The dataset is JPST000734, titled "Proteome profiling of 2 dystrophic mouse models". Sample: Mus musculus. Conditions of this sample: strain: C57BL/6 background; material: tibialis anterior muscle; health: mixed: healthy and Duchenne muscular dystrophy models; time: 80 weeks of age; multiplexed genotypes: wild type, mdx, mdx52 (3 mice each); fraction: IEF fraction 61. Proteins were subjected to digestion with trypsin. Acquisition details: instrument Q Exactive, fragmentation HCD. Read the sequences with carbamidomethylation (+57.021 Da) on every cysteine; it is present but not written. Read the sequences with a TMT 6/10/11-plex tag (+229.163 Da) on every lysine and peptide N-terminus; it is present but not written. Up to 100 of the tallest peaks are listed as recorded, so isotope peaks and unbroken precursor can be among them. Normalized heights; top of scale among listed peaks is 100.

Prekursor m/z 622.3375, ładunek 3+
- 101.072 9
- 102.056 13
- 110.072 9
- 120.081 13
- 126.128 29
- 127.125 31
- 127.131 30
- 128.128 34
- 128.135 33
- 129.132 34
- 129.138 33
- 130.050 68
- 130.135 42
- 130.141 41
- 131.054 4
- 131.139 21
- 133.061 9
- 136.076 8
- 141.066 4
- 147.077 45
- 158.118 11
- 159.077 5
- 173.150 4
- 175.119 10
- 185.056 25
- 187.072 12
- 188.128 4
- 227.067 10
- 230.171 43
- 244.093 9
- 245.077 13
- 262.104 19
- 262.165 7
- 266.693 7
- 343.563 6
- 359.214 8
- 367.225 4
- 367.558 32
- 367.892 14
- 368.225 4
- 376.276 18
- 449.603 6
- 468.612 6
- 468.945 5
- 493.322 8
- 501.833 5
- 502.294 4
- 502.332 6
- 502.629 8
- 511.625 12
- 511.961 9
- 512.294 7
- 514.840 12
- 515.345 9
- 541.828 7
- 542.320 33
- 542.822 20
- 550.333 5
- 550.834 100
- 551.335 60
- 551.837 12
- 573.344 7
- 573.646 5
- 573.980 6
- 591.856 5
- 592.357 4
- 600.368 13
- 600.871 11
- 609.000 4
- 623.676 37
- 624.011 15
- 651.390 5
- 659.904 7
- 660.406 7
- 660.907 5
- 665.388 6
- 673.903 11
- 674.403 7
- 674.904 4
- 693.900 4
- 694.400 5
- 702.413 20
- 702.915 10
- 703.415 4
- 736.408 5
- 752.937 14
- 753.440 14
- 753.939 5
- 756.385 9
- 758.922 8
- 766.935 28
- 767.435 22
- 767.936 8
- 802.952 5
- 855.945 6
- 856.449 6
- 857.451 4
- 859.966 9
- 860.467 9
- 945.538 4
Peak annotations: 147.077 y1 | 262.104 y2 | 493.322 b4 2+ | 550.834 b5 2+ | 600.368 b6 2+ | 673.903 b7 2+ | 702.413 b8 2+ | 766.935 b9 2+ | 859.966 b11 2+ | 244.093 y2-H2O | 245.077 y2-NH3 | 541.828 b5-H2O 2+ | 542.320 b5-NH3 2+ | 591.856 b6-NH3 2+ | 665.388 b7-NH3 2+ | 693.900 b8-NH3 2+ | 159.077 internal-GE-CO | 187.072 internal-GE | 101.072 Imm-Q | 102.056 Imm-E | 120.081 Imm-F | 230.171 intact tag | 126.128 reporter ion | 127.125 reporter ion | 127.131 reporter ion | 128.128 reporter ion | 128.135 reporter ion | 129.132 reporter ion | 129.138 reporter ion | 130.135 reporter ion | 130.141 reporter ion | 131.139 reporter ion | 542.822 b5-NH3 2+ 13C | 551.335 b5 2+ 13C | 551.837 b5 2+ 13C2 | 592.357 b6-NH3 2+ 13C | 600.871 b6 2+ 13C | 674.403 b7 2+ 13C | 674.904 b7 2+ 13C2 | 694.400 b8-NH3 2+ 13C | 702.915 b8 2+ 13C | 703.415 b8 2+ 13C2 | 767.435 b9 2+ 13C | 767.936 b9 2+ 13C2 | 860.467 b11 2+ 13C
Best candidate: RKQNDVFGEADQ
P(correct): 0.99
Elemental formula: C74[13C]8H131N21[15N]2O26; Bonds covered: 8 of 11; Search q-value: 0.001; Species: Mus musculus; Precursor neutral mass: 1863.991 Da; Residues whose order the peaks leave open: R1-N4